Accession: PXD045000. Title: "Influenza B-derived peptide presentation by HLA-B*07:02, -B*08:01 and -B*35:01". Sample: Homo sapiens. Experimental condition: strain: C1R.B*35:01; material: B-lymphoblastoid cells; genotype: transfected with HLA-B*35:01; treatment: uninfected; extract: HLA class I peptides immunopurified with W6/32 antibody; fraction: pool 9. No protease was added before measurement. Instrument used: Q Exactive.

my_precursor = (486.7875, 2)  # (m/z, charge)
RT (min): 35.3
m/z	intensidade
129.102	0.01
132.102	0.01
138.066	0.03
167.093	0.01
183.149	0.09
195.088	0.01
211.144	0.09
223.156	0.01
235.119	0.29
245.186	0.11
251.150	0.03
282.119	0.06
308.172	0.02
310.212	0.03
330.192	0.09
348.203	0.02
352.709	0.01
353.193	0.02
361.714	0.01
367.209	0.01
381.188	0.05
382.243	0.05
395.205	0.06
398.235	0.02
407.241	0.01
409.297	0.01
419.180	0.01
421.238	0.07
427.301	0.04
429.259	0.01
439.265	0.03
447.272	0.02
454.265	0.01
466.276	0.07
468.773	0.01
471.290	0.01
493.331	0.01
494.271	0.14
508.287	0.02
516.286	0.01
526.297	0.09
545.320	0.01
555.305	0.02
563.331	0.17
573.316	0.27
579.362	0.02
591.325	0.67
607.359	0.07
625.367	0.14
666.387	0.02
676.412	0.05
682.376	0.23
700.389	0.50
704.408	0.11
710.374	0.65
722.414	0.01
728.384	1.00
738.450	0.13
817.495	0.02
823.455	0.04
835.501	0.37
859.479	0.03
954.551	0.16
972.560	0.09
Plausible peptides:
* HPLVSGHIL (very strong)
Modified residues: none; Mass error: +5.3 ppm; Cleavages seen: 8 of 8; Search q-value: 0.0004; Taxon: Homo sapiens; Precursor neutral mass: 971.560 Da; Residues the ladder does not order: none
Matched peaks: y1 at 132.102 | GH-CO internal at 167.093 | PL-CO internal at 183.149 | GH internal at 195.088 | PL internal at 211.144 | HI-CO internal at 223.156 | b2 at 235.119 | y2 at 245.186 | HI internal at 251.150 | SGH internal at 282.119 | GHI internal at 308.172 | PLV internal at 310.212 | b3-H2O at 330.192 | b3 at 348.203 | VSGH internal at 381.188 | y3 at 382.243 | SGHI internal at 395.205 | b8 2+ at 421.238 | b4-H2O at 429.259 | y4 at 439.265 | b4 at 447.272 | PLVSG internal at 454.265 | y5-H2O at 508.287 | y5 at 526.297 | a6 at 563.331 | b6-H2O at 573.316 | b6 at 591.325 | y6-H2O at 607.359 | y6 at 625.367 | a7 at 700.389 | b7-H2O at 710.374 | b7 at 728.384 | y7 at 738.450 | y8-H2O at 817.495 | b8-H2O at 823.455 | y8 at 835.501 | prec at 972.560